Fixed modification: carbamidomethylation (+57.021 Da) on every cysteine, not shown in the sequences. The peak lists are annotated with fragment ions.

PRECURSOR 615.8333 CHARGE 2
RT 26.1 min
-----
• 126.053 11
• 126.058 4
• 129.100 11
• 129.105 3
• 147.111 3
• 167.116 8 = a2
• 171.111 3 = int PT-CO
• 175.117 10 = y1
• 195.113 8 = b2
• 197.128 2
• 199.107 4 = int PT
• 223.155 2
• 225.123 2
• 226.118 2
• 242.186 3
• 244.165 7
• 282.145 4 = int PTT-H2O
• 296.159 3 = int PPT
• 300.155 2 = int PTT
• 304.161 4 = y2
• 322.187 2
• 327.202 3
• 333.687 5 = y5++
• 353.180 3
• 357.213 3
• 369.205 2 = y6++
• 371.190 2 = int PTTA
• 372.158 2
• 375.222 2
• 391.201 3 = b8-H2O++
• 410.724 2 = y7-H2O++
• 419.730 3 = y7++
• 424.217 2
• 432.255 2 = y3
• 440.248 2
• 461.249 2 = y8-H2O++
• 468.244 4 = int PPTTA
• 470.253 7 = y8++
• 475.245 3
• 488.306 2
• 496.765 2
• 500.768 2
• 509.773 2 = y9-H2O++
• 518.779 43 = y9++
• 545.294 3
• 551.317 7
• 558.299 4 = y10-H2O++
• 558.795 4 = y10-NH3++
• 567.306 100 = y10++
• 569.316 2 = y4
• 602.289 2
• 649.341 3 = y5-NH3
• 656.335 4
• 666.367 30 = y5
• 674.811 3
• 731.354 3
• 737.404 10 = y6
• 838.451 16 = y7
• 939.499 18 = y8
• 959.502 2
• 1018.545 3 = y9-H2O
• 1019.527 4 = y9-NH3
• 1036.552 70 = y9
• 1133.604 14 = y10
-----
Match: PPPTTAPHKER
ID confidence: very high, 99%
Close rivals: none found
Precursor mass error: +0.3 ppm; Measured neutral mass: 1229.652 Da

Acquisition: The sample was taken from Homo sapiens. Conditions of this sample: clinical group: histologically normal; time: fetal; material: liver; extract: basic reversed-phase peptide fractionation; method: basic reversed-phase fractionation, LTQ Orbitrap Elite; fraction: 33. Fragmentation type: HCD.